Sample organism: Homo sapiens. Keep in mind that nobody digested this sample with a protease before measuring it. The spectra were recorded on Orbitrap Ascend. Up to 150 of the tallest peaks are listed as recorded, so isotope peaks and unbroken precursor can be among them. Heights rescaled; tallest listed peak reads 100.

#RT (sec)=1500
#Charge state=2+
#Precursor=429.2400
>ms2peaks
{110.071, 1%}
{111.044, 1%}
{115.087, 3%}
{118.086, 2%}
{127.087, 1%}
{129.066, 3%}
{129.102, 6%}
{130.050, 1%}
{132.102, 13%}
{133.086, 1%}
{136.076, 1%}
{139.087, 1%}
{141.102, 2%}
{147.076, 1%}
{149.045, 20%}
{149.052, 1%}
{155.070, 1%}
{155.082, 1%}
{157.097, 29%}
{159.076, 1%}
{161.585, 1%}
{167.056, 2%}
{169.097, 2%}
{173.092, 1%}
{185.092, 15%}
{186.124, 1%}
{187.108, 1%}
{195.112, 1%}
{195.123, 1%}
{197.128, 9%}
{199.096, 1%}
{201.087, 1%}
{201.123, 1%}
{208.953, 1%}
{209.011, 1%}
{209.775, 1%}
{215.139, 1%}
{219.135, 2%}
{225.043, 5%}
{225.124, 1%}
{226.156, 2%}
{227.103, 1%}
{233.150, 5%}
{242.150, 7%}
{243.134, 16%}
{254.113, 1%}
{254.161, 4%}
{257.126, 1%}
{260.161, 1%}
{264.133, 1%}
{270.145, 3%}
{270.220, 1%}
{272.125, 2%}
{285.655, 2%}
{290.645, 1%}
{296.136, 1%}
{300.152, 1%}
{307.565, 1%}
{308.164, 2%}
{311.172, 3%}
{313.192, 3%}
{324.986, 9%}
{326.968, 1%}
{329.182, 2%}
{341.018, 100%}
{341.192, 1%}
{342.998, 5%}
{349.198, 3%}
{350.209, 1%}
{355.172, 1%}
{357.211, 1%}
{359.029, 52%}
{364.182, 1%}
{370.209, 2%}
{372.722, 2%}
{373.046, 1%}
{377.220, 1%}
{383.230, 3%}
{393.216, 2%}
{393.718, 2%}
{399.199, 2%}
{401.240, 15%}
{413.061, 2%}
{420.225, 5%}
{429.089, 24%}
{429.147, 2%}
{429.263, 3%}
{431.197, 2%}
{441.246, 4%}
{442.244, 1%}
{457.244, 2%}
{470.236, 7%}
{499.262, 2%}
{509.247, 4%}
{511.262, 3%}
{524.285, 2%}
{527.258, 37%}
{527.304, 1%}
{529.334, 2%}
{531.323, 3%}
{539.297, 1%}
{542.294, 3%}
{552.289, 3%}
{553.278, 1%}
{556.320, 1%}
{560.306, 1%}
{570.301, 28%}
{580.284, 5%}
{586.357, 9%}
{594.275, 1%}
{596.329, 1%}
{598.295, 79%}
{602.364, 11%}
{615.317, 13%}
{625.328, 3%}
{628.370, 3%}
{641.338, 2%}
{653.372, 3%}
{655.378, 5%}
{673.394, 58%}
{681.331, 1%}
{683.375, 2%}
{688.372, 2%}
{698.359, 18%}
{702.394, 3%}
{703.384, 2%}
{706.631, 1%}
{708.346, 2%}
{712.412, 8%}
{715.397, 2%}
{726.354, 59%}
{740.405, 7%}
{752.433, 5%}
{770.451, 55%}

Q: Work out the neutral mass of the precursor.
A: 856.465 Da, i.e. (m/z − 1.00728) × 2.

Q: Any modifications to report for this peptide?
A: None to report.

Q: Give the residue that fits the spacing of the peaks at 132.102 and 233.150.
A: A gap of 101.048 fits threonine (T), residue mass 101.048.

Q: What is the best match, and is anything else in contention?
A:
- SPSGKPATL: almost certain

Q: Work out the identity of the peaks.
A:
  132.102 y1
  157.097 a2
  185.092 b2
  215.139 y2-H2O
  233.150 y2
  254.113 b3-H2O
  270.145 int PAT
  272.125 b3
  370.209 int PSGK
  383.230 y4-H2O
  401.240 y4
  457.244 b5
  529.334 y5
  586.357 y6
  625.328 b7
  655.378 y7-H2O
  673.394 y7
  752.433 y8-H2O
  770.451 y8
Probably mixed in: SPAARTGVV (2+, m/z 429.25): y1 118.086, y5 531.323, y6 602.364, b7 641.338, b8 740.405